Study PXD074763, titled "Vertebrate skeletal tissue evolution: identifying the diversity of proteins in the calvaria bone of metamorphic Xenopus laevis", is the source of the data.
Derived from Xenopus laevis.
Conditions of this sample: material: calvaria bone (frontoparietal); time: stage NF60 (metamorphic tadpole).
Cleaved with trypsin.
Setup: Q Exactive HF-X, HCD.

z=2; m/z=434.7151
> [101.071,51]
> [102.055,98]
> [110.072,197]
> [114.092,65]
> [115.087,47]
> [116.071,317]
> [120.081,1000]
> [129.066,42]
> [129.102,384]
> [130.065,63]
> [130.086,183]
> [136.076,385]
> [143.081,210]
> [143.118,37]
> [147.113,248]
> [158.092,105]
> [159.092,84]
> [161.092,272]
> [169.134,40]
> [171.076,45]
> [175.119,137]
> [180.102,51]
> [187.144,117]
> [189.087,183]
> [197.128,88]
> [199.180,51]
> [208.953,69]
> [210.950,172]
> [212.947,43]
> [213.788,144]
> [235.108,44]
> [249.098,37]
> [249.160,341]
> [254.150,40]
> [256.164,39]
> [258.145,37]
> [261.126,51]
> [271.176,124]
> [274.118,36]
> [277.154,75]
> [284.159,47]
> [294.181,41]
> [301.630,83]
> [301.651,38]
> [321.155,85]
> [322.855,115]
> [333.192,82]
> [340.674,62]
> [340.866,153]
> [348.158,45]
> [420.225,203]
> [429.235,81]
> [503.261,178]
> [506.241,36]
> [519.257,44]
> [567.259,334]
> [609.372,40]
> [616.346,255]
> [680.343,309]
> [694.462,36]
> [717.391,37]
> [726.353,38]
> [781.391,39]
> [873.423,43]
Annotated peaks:
ion	m/z
y1 +K	147.113
y2 +W	333.192
y3 +S	420.225
y4 +M(ox)	567.259
y5 +I	680.343
y5²⁺	340.674
y6 +T	781.391
b2 +ST	189.087
y1-H2O	129.102
y1-NH3	130.086
y4-CH4SO	503.261
y5-CH4SO	616.346
y6-CH4SO	717.391
b2-H2O	171.076
b3-H2O	284.159
a2	161.092
int IM(ox)S	348.158
Imm-W	159.092
Proposed sequence: STIM(ox)SWK (99%)
Modified residues: oxidation on M4 | Backbone bonds with an ion: 6 of 6 | Neutral mass: 867.416 Da | Stretches of unproven order: none